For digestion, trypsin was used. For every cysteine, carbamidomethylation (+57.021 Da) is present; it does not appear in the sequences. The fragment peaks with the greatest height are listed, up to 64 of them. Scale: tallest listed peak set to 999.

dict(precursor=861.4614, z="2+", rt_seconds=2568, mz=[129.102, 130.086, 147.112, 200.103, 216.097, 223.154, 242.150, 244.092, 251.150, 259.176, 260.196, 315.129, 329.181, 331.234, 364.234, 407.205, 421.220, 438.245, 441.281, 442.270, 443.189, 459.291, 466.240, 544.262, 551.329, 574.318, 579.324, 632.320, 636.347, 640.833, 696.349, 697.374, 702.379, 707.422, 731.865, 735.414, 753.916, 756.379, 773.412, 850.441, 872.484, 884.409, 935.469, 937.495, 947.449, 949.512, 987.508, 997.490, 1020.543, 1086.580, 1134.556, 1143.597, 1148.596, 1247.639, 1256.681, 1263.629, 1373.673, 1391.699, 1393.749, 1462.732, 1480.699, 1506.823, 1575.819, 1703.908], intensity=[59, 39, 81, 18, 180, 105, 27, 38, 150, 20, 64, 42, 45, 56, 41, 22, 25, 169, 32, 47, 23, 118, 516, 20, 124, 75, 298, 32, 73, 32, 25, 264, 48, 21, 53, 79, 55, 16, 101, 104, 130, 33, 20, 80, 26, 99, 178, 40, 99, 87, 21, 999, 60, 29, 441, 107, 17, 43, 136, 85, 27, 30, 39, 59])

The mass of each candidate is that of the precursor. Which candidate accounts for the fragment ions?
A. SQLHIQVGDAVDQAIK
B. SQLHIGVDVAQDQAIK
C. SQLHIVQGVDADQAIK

SQLHIGVDVAQDQAIK, choice B.

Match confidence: 99%
Peak labels:
y11 1143.60
b4 466.24
y12 1256.68
b5 579.32
y13 2+ 697.37
b2 216.10
y9 987.51
a4 438.25
int. LH 251.15
y13 1393.75
y8 872.48
a5 551.33
y4 459.29
b12 1263.63
int. LH-CO 223.15
b8 850.44
y7 773.41
b9 949.51
b10 1020.54
y10 1086.58
b14 1462.73
y1 147.11
b7 735.41
y5 574.32
b6 636.35
y2 260.20
b11 1148.60
y1-H2O 129.10
y3 331.23
y14 2+ 753.92
b14 2+ 731.87
y6 702.38
y4-NH3 442.27
b3 329.18
b13 1391.70
int. AQD 315.13
int. LHI 364.23
y1-NH3 130.09
b15 1575.82
int. QD 244.09
y4-H2O 441.28
b12 2+ 632.32
y14 1506.82
int. QL 242.15
b13 2+ 696.35
int. AQDQ 443.19
a7 707.42
int. AQ 200.10
b13-H2O 1373.67
y7-NH3 756.38